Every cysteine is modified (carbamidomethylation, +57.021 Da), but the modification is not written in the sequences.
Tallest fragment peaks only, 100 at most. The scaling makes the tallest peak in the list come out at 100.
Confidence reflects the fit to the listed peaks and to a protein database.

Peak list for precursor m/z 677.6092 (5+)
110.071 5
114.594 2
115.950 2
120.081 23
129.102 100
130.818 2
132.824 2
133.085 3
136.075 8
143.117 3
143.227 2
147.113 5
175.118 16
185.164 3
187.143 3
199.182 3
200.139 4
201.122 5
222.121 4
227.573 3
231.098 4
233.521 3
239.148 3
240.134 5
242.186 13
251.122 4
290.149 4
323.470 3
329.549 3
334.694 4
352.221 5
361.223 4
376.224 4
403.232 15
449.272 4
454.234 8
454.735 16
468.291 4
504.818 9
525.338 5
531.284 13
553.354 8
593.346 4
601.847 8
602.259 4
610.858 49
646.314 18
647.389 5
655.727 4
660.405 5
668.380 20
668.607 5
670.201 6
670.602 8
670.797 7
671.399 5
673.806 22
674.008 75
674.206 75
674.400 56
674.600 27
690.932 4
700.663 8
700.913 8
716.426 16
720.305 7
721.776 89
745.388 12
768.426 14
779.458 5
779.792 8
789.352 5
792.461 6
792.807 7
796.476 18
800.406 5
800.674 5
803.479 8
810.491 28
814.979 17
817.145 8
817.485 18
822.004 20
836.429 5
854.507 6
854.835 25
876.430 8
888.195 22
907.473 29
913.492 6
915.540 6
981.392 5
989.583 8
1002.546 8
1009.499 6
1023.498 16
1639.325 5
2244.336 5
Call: KQKAKHTLIGDIRGIGLFIGIDLVKDHLKR via the M+1 peak 90%
Calculated monoisotopic mass: 3382.0089 Da | Share of listed intensity explained: 45% | Backbone bonds with an ion: 12 of 29 | Source protein: Ethanolamine-phosphate phospho-lyase (ETNPPL, Q8TBG4) | Location: 349-378
Annotation:
110.071  immonium H
120.081  b2-H2O++
175.118  y1+
200.139  y3-NH3++
239.148  b2-H2O+
240.134  b2-NH3+
334.694  y5++
352.221  b6-H2O++
361.223  b6++
403.232  b7-NH3++
468.291  b8++
504.818  y8++
553.354  y4+
601.847  b11-H2O++
610.858  b11++
647.389  y11++
668.380  y5+
673.806  parent-H2O^5
674.008  parent-NH3^5
674.206  parent-NH3^5 13C
716.426  b20+++
721.776  y19+++
779.458  y6-NH3+
792.461  b22+++
796.476  y6+
854.507  y23+++
854.835  y23+++ 13C
888.195  y24+++
915.540  b17++

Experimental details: Sample source (organism): Homo sapiens. The protease used was trypsin. The data were collected using HCD fragmentation.